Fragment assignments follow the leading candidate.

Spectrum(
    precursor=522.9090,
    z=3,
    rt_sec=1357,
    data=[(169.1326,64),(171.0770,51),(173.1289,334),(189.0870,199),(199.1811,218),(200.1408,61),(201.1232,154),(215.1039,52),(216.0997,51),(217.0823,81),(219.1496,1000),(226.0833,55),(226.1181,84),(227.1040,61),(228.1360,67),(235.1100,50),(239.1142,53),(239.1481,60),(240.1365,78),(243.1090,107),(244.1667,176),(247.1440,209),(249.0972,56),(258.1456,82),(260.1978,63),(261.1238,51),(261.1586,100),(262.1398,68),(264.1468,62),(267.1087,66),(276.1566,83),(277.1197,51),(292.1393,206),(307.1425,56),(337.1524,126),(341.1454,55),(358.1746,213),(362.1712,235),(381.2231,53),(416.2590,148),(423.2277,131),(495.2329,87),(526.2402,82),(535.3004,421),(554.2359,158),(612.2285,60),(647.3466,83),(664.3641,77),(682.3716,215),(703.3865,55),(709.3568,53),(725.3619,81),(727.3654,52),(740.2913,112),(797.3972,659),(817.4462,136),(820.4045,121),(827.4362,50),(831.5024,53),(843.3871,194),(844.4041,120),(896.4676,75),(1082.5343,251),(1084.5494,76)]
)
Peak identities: 189.0870 (a2), 217.0823 (b2), 258.1456 (y2-H2O), 276.1566 (y2), 423.2277 (y3), 612.2285 (b5), 647.3466 (y5-NH3), 664.3641 (y5), 740.2913 (b6), 827.4362 (y6), 1084.5494 (y8)
Sequence: SEEHEQYQLFEK, probable
Elemental formula: C69H99N17O25
Share of listed intensity explained: 12%
Cleavages seen: 7 of 11
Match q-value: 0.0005
Observed mass: 1565.705 Da
Order not fixed by the main ion series: S1-E2, E3-H4, Q8-L9, E11-K12

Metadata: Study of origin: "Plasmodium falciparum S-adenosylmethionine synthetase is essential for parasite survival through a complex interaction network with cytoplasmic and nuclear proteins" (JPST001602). Conditions of this sample: organism: Plasmodium falciparum; strain: NF54; extract: streptavidin pull-down of biotinylated proteins; method: nanoLC-MS/MS Orbitrap Exploris 480 DDA positive mode. Proteins were digested with trypsin. Fragmentation | HCD.